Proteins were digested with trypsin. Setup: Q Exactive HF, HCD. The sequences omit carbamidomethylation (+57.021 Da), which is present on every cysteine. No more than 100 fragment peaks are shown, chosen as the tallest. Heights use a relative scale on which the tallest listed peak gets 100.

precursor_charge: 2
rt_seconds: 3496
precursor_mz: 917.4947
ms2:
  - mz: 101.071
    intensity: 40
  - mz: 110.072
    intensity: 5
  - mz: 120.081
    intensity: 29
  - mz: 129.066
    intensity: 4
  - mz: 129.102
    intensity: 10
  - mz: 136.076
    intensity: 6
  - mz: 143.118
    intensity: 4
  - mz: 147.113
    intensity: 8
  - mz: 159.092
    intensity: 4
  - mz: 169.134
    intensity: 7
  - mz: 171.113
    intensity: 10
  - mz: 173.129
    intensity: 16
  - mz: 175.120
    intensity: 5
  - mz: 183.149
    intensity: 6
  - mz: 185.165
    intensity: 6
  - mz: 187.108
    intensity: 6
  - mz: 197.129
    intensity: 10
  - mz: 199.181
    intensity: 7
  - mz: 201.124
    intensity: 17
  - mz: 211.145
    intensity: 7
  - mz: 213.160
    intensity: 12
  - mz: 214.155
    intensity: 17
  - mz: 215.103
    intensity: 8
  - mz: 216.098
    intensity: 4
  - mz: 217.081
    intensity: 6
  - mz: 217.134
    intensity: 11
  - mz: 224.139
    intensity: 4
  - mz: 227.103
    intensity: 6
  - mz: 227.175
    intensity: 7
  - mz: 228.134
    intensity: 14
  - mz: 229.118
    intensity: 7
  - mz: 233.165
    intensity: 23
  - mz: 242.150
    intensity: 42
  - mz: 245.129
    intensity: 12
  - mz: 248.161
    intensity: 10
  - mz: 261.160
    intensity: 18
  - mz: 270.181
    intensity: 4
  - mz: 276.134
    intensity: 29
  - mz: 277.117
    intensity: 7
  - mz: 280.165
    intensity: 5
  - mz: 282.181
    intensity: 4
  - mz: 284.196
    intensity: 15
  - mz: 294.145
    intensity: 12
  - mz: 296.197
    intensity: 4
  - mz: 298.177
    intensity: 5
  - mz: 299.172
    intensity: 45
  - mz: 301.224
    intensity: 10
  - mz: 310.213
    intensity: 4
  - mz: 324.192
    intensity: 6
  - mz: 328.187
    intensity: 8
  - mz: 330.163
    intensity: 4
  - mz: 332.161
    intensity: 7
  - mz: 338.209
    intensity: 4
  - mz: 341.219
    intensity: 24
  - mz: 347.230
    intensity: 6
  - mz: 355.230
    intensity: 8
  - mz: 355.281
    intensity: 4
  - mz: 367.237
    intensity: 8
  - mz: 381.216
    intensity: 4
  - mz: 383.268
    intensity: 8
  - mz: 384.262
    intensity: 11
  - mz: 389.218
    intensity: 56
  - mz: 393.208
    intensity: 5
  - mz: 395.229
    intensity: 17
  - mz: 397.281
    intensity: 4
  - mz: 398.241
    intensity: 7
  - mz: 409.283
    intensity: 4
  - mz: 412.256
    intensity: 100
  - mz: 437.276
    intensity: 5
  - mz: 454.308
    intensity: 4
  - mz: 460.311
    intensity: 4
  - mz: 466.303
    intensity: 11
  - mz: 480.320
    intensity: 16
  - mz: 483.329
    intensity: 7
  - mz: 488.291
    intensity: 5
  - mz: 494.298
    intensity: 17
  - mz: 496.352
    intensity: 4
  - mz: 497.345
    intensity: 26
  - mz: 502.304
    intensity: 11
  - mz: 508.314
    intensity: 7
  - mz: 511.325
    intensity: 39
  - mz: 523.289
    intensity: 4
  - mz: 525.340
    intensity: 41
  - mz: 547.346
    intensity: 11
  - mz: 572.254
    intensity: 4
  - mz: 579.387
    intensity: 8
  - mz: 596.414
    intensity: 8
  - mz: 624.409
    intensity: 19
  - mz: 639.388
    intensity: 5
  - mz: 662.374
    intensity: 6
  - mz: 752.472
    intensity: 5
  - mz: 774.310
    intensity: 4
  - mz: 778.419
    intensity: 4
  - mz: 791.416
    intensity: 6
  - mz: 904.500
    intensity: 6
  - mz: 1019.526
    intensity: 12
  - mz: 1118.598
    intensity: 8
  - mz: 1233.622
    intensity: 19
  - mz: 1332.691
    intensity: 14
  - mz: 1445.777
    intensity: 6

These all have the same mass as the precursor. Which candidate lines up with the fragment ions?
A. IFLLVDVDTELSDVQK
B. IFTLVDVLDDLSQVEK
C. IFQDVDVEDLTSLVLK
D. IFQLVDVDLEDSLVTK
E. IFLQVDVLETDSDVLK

D fits best.

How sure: 99%
Identified fragments: 101.071 [immonium Q], 120.081 [immonium F], 129.102 [y1-H2O], 147.113 [y1], 233.165 [a2], 248.161 [y2], 261.160 [b2], 328.187 [int. LVD], 341.219 [int. QLV], 347.230 [y3], 389.218 [b3], 460.311 [y4], 488.291 [int. FQLV], 502.304 [b4], 547.346 [y5], 662.374 [y6], 778.419 [y14-H2O²⁺], 791.416 [y7], 904.500 [y8], 1019.526 [y9], 1118.598 [y10], 1233.622 [y11], 1332.691 [y12], 1445.777 [y13]